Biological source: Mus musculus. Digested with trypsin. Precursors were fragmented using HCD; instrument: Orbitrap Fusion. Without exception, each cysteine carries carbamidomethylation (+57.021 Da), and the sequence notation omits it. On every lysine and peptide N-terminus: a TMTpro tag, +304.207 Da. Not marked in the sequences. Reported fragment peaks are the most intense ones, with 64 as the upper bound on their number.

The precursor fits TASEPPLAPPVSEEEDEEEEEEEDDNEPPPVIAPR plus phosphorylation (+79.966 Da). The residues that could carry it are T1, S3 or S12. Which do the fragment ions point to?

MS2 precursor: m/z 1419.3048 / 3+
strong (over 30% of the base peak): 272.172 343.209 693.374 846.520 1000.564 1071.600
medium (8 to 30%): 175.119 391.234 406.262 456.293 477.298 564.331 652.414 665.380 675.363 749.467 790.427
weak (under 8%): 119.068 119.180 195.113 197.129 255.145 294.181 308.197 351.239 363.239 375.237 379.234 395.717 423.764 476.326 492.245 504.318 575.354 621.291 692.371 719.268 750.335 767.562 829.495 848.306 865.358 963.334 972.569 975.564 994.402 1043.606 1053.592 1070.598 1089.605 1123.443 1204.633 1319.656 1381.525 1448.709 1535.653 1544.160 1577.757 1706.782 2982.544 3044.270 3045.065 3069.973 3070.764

TASEPPLAPPVS(ph)EEEDEEEEEEEDDNEPPPVIAPR, modified at S12. It is S12, and not S3, that fits b4+ at 693.374, b5+ at 790.427 and b7+ at 1000.564. The observation of b4+ at 693.374, b5+ at 790.427 and b7+ at 1000.564 is consistent with S12 and inconsistent with T1.

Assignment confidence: 0.99
Assignments: {"175.119": "y1+", "195.113": "internal-PP", "197.129": "internal-PV", "255.145": "y2-NH3+", "272.172": "y2+", "294.181": "internal-PPV", "308.197": "internal-PPL", "343.209": "y3+", "375.237": "y7++", "379.234": "internal-PPLA", "391.234": "internal-PPPV", "406.262": "b1+", "423.764": "y8++", "456.293": "y4+", "477.298": "b2+", "504.318": "internal-PPPVI", "564.331": "b3+", "575.354": "internal-PLAPPV", "652.414": "y6+", "665.380": "a4+", "675.363": "b4-H2O+", "693.374": "b4+", "719.268": "internal-PPVS(ph)EE", "749.467": "y7+", "790.427": "b5+", "829.495": "y8-NH3+", "846.520": "y8+", "972.569": "a7+", "975.564": "y9+", "1000.564": "b7+", "1043.606": "a8+", "1053.592": "b8-H2O+", "1071.600": "b8+", "1089.605": "y10+", "1204.633": "y11+", "1319.656": "y12+", "1448.709": "y13+", "1544.160": "y27-H3PO4++", "1577.757": "y14+", "1706.782": "y15+"}